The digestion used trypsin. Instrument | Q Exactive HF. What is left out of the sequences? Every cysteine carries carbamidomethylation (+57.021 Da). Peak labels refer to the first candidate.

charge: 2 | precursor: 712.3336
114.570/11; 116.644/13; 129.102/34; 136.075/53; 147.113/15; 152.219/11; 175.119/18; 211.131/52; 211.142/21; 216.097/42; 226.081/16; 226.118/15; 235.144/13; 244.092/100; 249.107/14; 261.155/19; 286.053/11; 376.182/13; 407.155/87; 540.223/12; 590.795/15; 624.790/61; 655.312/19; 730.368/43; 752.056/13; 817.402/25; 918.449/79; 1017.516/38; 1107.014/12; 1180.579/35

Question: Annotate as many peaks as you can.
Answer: 147.113 y1, 261.155 y2, 376.182 y3, 730.368 y6, 817.402 y7, 918.449 y8, 1017.516 y9, 1180.579 y10, 590.795 y10(2+), 655.312 y11(2+), 244.092 b2, 407.155 b3, 129.102 y1-H2O, 226.081 b2-H2O, 216.097 a2, 136.075 imm(Y)

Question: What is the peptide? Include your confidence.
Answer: NEYVTSPEKDNK, highly likely

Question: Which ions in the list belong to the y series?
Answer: y1, y2, y3, y6, y7, y8, y9, y10 and y11.

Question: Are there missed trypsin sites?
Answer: Yes, 1; the enzyme did not cut after K9.

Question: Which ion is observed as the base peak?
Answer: The ion at m/z 244.092 is b2, corresponding to the first 2 residues (NE), charge 1+.

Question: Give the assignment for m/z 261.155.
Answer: m/z 261.155 is assigned as y2, that is, the last 2 residues (NK), charge 1+.